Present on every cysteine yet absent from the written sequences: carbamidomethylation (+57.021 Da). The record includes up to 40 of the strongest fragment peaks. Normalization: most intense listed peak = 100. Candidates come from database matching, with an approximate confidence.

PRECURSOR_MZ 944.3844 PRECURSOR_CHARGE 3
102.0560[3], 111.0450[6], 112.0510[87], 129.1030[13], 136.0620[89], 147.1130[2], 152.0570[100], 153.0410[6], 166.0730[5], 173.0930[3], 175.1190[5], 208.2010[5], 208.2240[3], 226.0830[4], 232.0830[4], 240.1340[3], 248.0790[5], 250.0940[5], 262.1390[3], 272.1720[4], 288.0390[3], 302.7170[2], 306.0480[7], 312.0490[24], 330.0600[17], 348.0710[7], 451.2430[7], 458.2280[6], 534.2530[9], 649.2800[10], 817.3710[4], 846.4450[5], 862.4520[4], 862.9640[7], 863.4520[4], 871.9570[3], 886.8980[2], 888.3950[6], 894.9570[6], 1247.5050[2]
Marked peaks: 129.1030 y1-H2O+; 649.2800 y6+; 534.2530 y5+; 458.2280 b4+; 817.3710 y8-H3PO4+; 102.0560 imm E; 173.0930 a2+; 262.1390 y2+; 147.1130 y1+; 1247.5050 y12-H3PO4+
Suggested sequence: AEKEPATASSGEEQADDEAS[Phospho]VDGSQDK (90%)
Mods: phosphorylation on S20; Formula: C108H172N31O56P; Monoisotopic mass: 2830.1302 Da; Explained intensity: 11%; From protein: Small nucleolar ribonucleoprotein complex subunit (NCU01367, Q1K6N0); Residues: 522-548; Species: Neurospora crassa; Precursor neutral mass: 2830.131 Da

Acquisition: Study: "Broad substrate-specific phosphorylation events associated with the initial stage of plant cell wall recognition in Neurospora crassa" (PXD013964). Species: Neurospora crassa. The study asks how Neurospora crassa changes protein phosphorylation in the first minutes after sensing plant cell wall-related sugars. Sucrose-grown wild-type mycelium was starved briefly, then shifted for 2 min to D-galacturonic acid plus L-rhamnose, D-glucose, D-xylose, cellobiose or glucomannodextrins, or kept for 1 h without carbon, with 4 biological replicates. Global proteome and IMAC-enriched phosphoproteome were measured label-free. The peptides come from proteins digested with trypsin. Instrument for these spectra: Q Exactive.